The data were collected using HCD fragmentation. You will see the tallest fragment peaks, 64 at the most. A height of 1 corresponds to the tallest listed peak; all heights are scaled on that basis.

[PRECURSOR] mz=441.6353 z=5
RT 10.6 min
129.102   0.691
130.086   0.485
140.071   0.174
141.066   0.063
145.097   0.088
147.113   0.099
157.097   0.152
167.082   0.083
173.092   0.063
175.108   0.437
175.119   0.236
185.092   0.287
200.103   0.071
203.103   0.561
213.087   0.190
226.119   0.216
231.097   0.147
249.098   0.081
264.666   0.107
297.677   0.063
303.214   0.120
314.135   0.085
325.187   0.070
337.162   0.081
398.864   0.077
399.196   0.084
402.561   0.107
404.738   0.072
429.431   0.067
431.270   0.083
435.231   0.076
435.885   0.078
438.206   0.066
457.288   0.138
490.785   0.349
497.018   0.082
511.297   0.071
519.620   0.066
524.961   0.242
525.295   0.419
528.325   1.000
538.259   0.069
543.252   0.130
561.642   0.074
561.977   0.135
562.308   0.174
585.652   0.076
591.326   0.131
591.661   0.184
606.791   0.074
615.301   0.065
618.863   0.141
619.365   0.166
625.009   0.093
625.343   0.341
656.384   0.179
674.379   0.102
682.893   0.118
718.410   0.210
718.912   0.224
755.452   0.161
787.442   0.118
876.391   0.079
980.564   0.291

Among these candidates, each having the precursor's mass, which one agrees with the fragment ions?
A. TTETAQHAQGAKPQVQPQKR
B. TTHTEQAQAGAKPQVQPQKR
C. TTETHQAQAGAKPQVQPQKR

TTETAQHAQGAKPQVQPQKR (A).

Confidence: very strong, 99%
Peak identities: 528.33 -> y4+ | 203.10 -> b2+ | 175.11 -> a2+ | 525.30 -> y14+++ iso1 | 490.79 -> y8++ | 980.56 -> y8+ | 185.09 -> b2-H2O+ | 524.96 -> y14+++ | 175.12 -> y1+ | 718.91 -> y13++ iso1 | 226.12 -> internal-PQ | 718.41 -> y13++ | 213.09 -> internal-TE-H2O | 591.66 -> y16+++ iso1 | 656.38 -> y5+ | 619.37 -> y11++ iso1 | 755.45 -> y6+ | 231.10 -> internal-TE | 618.86 -> y11++ | 591.33 -> y16+++ | 303.21 -> y2+ | 682.89 -> y12++ | 264.67 -> y4++ | 674.38 -> y12-NH3++ | 625.01 -> y17+++ | 145.10 -> internal-TA-CO | 314.14 -> b3-H2O+ | 431.27 -> y3+ | 337.16 -> internal-AQH | 511.30 -> y4-NH3+ | 200.10 -> internal-AQ | 325.19 -> internal-PQV | 438.21 -> internal-TAQH | 173.09 -> internal-TA